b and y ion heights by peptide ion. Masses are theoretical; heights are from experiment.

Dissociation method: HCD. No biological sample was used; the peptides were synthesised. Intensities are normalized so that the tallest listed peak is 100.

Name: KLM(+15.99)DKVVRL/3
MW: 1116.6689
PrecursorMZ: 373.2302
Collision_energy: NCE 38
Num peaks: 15
132.102 4 y1
242.186 2 b2
243.674 1 y4++
288.203 21 y2
307.721 7 y5++
365.235 5 y6++
387.271 100 y3
389.222 3 b3
438.752 11 y7++
486.340 99 y4
495.294 3 y8++
504.249 2 b4
614.435 38 y5
729.462 38 y6
876.497 2 y7

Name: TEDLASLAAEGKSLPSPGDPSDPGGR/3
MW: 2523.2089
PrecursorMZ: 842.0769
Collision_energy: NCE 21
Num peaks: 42
175.119 1 y1
231.098 20 b2
343.167 8 y7++
346.124 27 b3
386.215 71 y4
429.191 2 y9++
459.209 13 b4
477.717 70 y10++
521.233 3 y11++
530.246 19 b5
569.760 100 y12++
593.801 8 b12++
617.278 9 b6
626.302 6 y13++
637.317 10 b13++
669.818 1 y14++
685.326 61 y7
693.859 7 b14++
730.362 11 b7
733.865 7 y15++
742.386 3 b15++
762.376 19 y16++
785.902 4 b16++
800.353 4 y8
801.399 14 b8
826.897 15 y17++
862.416 31 y18++
872.436 5 b9
897.935 42 y19++
920.452 4 b19++
954.428 32 y10
997.993 24 y21++
1001.479 4 b10
1033.511 15 y22++
1041.460 9 y11
1090.053 2 y23++
1138.512 44 y12
1186.595 4 b12
1273.627 6 b13
1338.628 3 y14
1386.711 26 b14
1570.796 7 b16

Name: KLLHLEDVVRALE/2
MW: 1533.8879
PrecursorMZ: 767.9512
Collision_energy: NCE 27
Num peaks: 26
148.060 8 y1
242.186 12 b2
261.145 12 y2
332.182 1 y3
355.270 36 b3
488.283 20 y4
492.329 60 b4
524.313 1 b9++
587.351 12 y5
590.820 87 y10++
602.364 26 b10++
605.413 39 b5
637.883 22 b11++
647.362 84 y11++
686.420 44 y6
694.425 100 b12++
703.904 49 y12++
734.456 16 b6
801.446 33 y7
849.483 25 b7
930.489 67 y8
948.551 6 b8
1043.573 71 y9
1047.620 8 b9
1180.632 49 y10
1293.716 12 y11